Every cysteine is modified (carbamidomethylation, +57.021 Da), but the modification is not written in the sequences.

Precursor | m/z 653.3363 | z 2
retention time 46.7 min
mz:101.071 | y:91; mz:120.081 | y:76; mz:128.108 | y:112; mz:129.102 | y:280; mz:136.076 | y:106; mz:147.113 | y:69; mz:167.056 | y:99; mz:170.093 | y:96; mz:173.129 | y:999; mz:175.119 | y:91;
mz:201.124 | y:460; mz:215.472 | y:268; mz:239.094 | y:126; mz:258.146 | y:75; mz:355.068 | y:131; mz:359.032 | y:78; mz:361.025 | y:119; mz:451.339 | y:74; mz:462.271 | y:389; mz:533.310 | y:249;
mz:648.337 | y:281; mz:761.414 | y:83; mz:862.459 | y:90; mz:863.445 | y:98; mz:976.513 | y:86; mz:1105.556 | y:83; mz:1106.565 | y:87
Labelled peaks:
imm(F): 120.081
y(1)-H2O: 129.102
y(1): 147.113
a(2): 173.129
b(2): 201.124
y(4): 462.271
y(5): 533.310
y(6): 648.337
y(7): 761.414
y(9): 976.513
y(10): 1105.556
y(10) M+1: 1106.565
Suggested sequence: SLENTLDAPFAK [99%]
Modifications: none
Chemical formula: C58H92N14O20
Theoretical neutral mass: 1304.6612 Da
Precursor mass error: -2.4 ppm
Share of listed intensity explained: 66%
Bond coverage: 7 of 11
Observed mass: 1304.658 Da
Stretches of unproven order: S1-L2, N4-T5, P9-A11

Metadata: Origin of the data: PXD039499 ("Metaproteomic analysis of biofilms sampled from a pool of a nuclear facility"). Experimental condition: organism: biofilm bacterial community (Sphingomonas, Caulobacter, Acidovorax); material: biofilm scraped from pool wall; setting: storage pool for radioactive materials in a nuclear facility. The digesting enzyme was trypsin. What were the spectra measured on? Q Exactive HF.